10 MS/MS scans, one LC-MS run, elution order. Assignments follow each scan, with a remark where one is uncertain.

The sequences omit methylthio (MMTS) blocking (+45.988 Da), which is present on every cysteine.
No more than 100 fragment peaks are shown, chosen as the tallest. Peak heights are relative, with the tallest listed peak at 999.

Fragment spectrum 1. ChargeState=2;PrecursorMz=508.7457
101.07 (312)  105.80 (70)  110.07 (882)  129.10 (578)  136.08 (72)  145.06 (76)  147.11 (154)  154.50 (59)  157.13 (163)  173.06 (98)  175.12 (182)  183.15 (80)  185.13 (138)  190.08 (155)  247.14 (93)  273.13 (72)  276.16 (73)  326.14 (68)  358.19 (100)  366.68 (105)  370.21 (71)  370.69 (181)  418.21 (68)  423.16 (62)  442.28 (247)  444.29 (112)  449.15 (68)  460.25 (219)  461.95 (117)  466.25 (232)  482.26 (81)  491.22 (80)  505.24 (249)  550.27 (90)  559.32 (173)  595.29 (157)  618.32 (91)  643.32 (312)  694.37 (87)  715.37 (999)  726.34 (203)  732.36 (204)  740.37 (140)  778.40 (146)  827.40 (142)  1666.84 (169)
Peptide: DGQPLSAGDR at M+1, 99%
Ion assignments: y1 at 175.12; y4 at 418.21; y5 at 505.24; y6 at 618.32; y7 at 715.37; y7 2+ at 358.19; b2 at 173.06; b8 at 726.34; a2 at 145.06; imm. Q at 101.07

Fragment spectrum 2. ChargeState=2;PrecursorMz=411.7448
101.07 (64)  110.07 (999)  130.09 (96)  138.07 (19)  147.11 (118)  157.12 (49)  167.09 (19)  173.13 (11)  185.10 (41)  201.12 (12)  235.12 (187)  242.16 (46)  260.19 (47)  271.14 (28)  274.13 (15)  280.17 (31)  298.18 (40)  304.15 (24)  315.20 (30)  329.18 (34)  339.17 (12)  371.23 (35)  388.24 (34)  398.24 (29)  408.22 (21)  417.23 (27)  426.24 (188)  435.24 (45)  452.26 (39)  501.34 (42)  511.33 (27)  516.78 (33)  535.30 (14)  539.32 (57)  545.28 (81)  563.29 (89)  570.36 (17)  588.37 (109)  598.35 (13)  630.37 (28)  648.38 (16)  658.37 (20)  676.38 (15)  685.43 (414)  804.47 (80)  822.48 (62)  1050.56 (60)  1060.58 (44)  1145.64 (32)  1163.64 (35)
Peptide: HPSLQIK, 99%
Ion assignments: y1 at 147.11; y4 at 501.34; y5 at 588.37; y6 at 685.43; b2 at 235.12; b4 at 435.24; b5 at 563.29; b6 at 676.38; y1-NH3 at 130.09; y3-NH3 at 371.23; y5-H2O at 570.36; b4-H2O at 417.23; b5-H2O at 545.28; b6-H2O at 658.37; a5 at 535.30; a6 at 648.38; p at 822.48; SL-CO internal at 173.13; SL internal at 201.12; PSL-H2O internal at 280.17; PSL internal at 298.18; SLQ internal at 329.18; PSLQ internal at 426.24; PSLQI internal at 539.32; imm. H at 110.07

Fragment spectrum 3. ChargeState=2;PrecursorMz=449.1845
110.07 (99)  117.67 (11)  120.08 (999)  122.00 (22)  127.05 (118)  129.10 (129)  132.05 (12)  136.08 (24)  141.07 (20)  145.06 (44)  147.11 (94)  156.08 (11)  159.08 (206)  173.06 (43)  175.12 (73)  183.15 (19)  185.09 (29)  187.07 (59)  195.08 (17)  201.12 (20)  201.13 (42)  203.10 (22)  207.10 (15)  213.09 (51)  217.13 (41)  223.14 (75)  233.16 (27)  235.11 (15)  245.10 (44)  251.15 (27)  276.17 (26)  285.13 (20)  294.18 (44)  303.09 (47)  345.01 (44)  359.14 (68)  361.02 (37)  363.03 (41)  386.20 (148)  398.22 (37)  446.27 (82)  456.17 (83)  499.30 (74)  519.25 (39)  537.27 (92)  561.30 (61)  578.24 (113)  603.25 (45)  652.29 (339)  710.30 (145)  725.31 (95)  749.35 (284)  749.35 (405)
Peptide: DACDSALR at M+1, 75%
Ion assignments: y1 at 175.12; y4 at 446.27; y5 at 561.30; y6 at 710.30; b2 at 187.07; a2 at 159.08

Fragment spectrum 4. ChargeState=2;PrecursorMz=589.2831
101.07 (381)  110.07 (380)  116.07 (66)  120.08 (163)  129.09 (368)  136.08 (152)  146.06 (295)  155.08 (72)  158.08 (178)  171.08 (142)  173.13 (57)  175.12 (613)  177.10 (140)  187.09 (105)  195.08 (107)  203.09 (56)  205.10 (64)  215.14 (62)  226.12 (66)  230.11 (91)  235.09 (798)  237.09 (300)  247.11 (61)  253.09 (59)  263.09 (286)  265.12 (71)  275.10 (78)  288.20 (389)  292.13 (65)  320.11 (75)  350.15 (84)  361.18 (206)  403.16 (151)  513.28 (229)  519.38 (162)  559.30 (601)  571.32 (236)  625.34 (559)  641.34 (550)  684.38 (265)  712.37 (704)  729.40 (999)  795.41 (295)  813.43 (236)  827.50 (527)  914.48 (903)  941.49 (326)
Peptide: CLGQGLGNNVR at M+1, 98%
Ion assignments: y1 at 175.12; y5 at 559.30; y7 at 729.40; y9 at 914.48; b2 at 263.09; b3 at 320.11; y7-NH3 at 712.37; a2 at 235.09; imm. Q at 101.07

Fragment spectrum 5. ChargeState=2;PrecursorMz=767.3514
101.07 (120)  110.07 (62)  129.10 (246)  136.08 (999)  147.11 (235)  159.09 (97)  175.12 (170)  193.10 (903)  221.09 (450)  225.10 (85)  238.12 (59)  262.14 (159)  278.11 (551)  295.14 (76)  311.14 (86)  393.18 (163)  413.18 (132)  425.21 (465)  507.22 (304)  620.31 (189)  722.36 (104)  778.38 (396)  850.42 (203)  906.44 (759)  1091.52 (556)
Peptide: GYGYGQGAGTLNMDK at M+2, 99%
Ion assignments: y2 at 262.14; y3 at 393.18; y4 at 507.22; y5 at 620.31; y7 at 778.38; y8 2+ at 425.21; y9 at 906.44; y11 at 1091.52; b2 at 221.09; b3 at 278.11; y1-H2O at 129.10; a2 at 193.10; imm. Q at 101.07; imm. Y at 136.08

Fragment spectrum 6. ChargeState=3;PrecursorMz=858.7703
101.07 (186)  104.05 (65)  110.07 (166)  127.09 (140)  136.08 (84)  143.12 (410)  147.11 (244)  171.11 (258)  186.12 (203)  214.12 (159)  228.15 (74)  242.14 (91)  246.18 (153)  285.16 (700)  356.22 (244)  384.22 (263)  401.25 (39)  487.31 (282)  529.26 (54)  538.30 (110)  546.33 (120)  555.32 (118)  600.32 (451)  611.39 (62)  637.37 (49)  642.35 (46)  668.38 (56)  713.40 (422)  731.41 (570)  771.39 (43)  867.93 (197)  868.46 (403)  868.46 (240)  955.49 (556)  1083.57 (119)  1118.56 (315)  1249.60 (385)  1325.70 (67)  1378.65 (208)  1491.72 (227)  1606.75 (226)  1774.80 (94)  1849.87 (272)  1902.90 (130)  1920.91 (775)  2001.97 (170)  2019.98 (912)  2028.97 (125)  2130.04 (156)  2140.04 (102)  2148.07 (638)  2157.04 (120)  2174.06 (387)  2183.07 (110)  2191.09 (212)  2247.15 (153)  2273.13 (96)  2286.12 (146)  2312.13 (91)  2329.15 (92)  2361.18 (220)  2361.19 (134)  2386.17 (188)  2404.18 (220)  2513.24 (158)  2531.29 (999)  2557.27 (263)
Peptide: AVNVK[+43.0058]VADKDIEMYSHGQATQVK, 90%
Ion assignments: y1 at 147.11; y2 at 246.18; y5 at 546.33; y7 at 731.41; y8 at 868.46; y9 at 955.49; y10 at 1118.56; y11 at 1249.60; y12 at 1378.65; y13 at 1491.72; y14 at 1606.75; y15 2+ at 867.93; y16 at 1849.87; y17 at 1920.91; y18 at 2019.98; y19 at 2191.09; y21 at 2404.18; b2 at 171.11; b3 at 285.16; b4 at 384.22; b10 at 1083.57; b12 at 1325.70; b18 at 2028.97; y7-H2O at 713.40; y17-H2O at 1902.90; y18-H2O at 2001.97; y19-NH3 at 2174.06; y20-NH3 at 2273.13; y21-H2O at 2386.17; b5-NH3 at 538.30; b6-NH3 at 637.37; b20-H2O at 2183.07; a2 at 143.12; imm. Q at 101.07; imm. M at 104.05; imm. H at 110.07; imm. Y at 136.08

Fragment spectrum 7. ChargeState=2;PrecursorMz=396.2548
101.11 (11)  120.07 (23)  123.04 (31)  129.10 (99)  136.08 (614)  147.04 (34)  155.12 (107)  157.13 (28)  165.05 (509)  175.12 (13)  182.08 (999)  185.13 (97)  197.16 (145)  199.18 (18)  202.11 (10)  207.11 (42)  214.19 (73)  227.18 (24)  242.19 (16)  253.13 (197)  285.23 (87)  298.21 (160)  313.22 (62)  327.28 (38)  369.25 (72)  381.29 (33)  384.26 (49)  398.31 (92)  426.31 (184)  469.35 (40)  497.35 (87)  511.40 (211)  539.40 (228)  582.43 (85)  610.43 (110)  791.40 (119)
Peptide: KIALLAY, 95%
Ion assignments: y1 at 182.08; b2 at 242.19; b3 at 313.22; b4 at 426.31; b5 at 539.40; b6 at 610.43; a1 at 101.11; a2 at 214.19; a3 at 285.23; a4 at 398.31; a5 at 511.40; a6 at 582.43; IA-CO internal at 157.13; IA internal at 185.13; LL-CO internal at 199.18; LL internal at 227.18; IAL internal at 298.21; ALLA internal at 369.25; imm. Y at 136.08

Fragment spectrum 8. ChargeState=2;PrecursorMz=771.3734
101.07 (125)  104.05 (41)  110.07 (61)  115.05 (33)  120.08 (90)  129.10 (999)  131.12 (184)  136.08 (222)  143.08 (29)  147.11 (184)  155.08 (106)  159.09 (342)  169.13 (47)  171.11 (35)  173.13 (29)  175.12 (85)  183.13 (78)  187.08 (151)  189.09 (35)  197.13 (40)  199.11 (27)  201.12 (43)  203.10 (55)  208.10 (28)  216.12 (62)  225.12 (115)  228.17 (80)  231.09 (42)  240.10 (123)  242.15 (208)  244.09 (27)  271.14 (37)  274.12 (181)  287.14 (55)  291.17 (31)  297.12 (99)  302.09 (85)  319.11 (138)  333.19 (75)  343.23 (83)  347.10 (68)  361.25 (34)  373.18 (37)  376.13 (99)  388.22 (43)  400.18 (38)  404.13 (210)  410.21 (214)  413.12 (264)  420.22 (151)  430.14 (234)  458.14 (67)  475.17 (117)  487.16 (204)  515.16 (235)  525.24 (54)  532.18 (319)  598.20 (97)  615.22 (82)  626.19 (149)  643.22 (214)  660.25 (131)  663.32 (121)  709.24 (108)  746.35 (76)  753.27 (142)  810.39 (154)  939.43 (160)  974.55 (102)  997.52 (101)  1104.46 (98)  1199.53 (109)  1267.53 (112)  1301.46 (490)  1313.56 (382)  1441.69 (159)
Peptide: VKNEMEFGWSWK at M+1, 90%
Ion assignments: y1 at 147.11; y2 at 333.19; y3 at 420.22; y5 at 663.32; y6 at 810.39; y7 at 939.43; y9 at 1199.53; y10 at 1313.56; b2 at 228.17; imm. M at 104.05; imm. F at 120.08; imm. W at 159.09

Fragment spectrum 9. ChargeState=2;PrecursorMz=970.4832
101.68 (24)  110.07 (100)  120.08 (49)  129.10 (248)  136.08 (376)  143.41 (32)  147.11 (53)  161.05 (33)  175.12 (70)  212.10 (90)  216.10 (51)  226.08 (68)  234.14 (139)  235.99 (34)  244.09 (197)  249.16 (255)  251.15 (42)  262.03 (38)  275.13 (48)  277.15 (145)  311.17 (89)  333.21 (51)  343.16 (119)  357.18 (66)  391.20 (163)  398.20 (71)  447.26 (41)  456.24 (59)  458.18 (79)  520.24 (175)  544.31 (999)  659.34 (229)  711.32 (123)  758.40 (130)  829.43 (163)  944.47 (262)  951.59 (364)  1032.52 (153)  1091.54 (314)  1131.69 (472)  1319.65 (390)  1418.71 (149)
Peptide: YLNEVDLFDAVDPNVSK at M+2, 99%
Ion assignments: y1 at 147.11; y3 at 333.21; y4 at 447.26; y5 at 544.31; y6 at 659.34; y7 at 758.40; y8 at 829.43; y9 at 944.47; y10 at 1091.54; y12 at 1319.65; y13 at 1418.71; b2 at 277.15; b3 at 391.20; b4 at 520.24; y1-H2O at 129.10; a2 at 249.16; PN internal at 212.10; NE-CO internal at 216.10; NE-H2O internal at 226.08; NE internal at 244.09; PNV internal at 311.17; NEV internal at 343.16; LNE internal at 357.18; PNVS internal at 398.20; LNEV internal at 456.24; imm. F at 120.08; imm. Y at 136.08

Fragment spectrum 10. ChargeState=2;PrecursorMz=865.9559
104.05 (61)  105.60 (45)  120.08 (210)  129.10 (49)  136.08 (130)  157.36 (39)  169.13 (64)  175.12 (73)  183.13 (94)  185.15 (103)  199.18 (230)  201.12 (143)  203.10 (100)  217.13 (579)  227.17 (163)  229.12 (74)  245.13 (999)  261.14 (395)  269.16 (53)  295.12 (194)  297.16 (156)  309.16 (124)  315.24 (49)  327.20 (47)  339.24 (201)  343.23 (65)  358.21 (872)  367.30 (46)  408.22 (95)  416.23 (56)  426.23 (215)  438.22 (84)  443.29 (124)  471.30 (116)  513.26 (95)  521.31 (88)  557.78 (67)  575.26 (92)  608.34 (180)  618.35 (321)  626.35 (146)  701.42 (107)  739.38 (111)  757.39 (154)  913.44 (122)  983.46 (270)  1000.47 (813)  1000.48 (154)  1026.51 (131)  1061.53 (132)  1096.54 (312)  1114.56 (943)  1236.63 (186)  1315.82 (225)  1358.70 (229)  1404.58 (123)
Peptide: SPGLASIMNEIPFLIE, 99%
Ion assignments: y2 at 261.14; y4 at 521.31; y5 at 618.35; b5 at 426.23; b6 at 513.26; b7 at 626.35; b8 at 757.39; b10 at 1000.48; y12-H2O at 1358.70; b5-H2O at 408.22; b7-H2O at 608.34; b8-H2O at 739.38; b10-NH3 at 983.46; b11-NH3 at 1096.54; IPF internal at 358.21; IPFL internal at 471.30; imm. M at 104.05; imm. F at 120.08

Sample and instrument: Material from Acipenser baerii was analysed. Proteolytic enzyme: trypsin. Recorded on Orbitrap Exploris 480.